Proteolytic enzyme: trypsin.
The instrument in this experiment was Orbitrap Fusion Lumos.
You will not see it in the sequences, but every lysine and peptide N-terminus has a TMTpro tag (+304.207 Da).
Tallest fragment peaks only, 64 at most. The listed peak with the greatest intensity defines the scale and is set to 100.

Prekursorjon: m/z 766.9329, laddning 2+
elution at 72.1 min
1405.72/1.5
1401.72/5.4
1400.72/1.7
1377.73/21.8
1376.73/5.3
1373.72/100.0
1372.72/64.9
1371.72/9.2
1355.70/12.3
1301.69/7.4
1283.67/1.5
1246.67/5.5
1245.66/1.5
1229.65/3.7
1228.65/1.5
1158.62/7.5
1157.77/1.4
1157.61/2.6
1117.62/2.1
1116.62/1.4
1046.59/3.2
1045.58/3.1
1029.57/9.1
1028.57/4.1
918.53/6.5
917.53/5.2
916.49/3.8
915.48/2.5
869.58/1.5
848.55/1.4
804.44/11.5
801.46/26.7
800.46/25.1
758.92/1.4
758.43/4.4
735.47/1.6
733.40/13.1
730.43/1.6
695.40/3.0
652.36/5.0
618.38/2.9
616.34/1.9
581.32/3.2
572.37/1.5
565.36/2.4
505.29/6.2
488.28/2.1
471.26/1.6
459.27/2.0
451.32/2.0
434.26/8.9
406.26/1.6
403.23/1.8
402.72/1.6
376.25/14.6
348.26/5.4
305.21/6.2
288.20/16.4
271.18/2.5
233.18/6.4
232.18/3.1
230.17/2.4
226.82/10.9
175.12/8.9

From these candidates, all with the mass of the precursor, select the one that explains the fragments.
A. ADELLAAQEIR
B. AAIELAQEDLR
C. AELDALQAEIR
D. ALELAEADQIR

The answer is C, AELDALQAEIR.

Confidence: confident
Labelled peaks:
- 800.46: y7
- 288.20: y2
- 376.25: b1
- 733.40: b4
- 804.44: b5
- 175.12: y1
- 505.29: b2
- 305.21: whole tag
- 348.26: a1
- 917.53: b6
- 1028.57: y9
- 1046.59: b7 isotope
- 1045.58: b7
- 618.38: b3
- 1157.61: y10
- 271.18: y2-NH3
- 915.48: y8
- 488.28: y4
- 616.34: y5
- 471.26: y4-NH3
- 1245.66: b9
- 1228.65: b9-NH3
- 1116.62: b8
Further peaks fit a co-eluting peptide: APVILAVNK, charge 2, m/z 767.00; its peaks: y1 451.32, y2 565.36, b3 572.37, y4 735.47, y5 848.55, b6 869.58